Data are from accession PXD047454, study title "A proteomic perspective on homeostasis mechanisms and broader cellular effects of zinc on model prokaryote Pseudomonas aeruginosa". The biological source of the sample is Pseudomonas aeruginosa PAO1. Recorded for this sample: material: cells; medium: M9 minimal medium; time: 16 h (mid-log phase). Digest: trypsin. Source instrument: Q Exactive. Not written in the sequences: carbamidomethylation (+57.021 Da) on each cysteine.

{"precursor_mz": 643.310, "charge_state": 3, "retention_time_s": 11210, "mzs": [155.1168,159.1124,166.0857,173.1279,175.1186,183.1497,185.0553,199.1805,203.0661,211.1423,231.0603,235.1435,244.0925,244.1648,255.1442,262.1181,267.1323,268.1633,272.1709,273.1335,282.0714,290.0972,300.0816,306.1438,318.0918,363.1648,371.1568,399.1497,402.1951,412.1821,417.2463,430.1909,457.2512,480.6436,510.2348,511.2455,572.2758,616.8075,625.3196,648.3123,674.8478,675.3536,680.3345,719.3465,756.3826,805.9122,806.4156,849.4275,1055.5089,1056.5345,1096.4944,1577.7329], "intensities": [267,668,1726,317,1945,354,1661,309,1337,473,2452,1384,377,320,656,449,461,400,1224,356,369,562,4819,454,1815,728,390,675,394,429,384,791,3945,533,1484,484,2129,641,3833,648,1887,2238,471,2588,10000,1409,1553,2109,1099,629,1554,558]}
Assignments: none made
Call: no confident match
Observed mass: 1926.908 Da